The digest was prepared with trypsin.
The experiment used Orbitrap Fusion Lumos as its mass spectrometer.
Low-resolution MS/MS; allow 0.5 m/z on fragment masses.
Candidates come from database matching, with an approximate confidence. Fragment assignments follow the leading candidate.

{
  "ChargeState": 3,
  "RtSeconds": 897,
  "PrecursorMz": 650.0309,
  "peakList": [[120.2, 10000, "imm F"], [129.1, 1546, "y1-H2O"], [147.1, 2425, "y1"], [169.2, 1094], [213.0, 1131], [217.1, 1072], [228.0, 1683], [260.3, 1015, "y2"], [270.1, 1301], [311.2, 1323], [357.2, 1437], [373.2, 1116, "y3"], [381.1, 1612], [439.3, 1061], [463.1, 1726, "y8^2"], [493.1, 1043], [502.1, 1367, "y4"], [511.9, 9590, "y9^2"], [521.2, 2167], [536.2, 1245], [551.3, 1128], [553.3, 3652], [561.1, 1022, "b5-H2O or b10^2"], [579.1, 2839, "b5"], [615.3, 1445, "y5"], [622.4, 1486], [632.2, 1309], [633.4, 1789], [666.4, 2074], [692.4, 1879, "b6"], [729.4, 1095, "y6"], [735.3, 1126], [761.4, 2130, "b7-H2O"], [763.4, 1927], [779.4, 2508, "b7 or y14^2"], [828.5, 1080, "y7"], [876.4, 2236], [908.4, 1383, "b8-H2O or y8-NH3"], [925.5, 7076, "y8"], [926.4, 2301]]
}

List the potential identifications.
KFDTSISFPPVNLEIIK
How sure: 0.99
Also possible: nothing close

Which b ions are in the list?
b5 and b6.

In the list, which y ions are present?
y1, y2, y3, y4, y5, y6, y7, y8 and y9.

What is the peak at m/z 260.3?
m/z 260.3, ion y2, the last 2 residues (IK), charge 1+.

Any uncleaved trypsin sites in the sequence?
1 missed, following K1.